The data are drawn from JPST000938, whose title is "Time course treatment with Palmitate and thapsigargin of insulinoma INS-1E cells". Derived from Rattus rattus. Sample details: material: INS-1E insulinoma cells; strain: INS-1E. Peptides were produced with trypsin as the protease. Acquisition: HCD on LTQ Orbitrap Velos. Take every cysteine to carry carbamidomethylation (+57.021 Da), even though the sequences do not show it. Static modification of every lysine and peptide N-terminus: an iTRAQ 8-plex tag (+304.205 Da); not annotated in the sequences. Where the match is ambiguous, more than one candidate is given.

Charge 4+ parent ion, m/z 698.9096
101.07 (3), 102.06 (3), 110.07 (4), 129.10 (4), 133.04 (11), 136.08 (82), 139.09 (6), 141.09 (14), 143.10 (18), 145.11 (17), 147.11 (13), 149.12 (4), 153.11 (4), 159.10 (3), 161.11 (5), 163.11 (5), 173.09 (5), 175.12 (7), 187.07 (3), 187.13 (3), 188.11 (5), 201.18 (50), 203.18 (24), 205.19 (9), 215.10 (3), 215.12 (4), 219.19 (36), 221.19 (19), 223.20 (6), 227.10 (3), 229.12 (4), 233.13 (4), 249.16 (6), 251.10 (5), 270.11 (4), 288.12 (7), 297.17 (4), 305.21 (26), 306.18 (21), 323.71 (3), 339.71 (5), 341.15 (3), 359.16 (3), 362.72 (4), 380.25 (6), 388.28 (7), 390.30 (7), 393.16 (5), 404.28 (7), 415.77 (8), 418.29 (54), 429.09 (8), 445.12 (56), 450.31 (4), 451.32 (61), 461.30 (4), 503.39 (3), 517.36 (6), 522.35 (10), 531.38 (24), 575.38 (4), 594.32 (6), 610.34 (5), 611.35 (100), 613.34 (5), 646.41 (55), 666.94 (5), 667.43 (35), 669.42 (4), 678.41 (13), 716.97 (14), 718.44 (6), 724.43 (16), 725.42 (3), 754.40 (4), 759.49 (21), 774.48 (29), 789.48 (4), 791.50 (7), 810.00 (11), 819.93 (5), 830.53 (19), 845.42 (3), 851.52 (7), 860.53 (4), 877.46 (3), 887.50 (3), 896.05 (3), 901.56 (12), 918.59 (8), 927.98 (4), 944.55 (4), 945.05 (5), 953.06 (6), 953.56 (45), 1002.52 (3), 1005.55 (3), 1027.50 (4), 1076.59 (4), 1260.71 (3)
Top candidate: ILDLAAKVDATADYICK
Probability: 0.90
Alternative assignments: n/a
Elemental formula: C104[13C]21H210N29[15N]3O36S | Calculated monoisotopic mass: 2791.5922 Da | Intensity explained: 58% | Bond coverage: 16 of 16 | Order not fixed by the main ion series: none
Matched peaks: 133.04 -> Imm-C(cam); 136.08 -> Imm-Y; 173.09 -> int AT; 187.07 -> int DA; 215.10 -> int VD; 229.12 -> int LD; 270.11 -> int DAT-H2O; 288.12 -> int DAT; 305.21 -> intact tag; 306.18 -> y2++; 359.16 -> int DATA; 362.72 -> y3++; 390.30 -> a1; 418.29 -> b1; 451.32 -> y1; 503.39 -> a2; 531.38 -> b2; 575.38 -> int AAK; 594.32 -> y2-NH3; 611.35 -> y2; 646.41 -> b3; 667.43 -> b7++; 716.97 -> b8++; 718.44 -> int AKVD; 724.43 -> y3; 759.49 -> b4; 774.48 -> b9++; 810.00 -> b10++; 830.53 -> b5; 851.52 -> b11-H2O++; 860.53 -> b11++; 887.50 -> y4; 896.05 -> b12++; 901.56 -> b6; 944.55 -> b13-H2O++; 945.05 -> b13-H2O++ M+1; 953.56 -> b13++; 1002.52 -> y5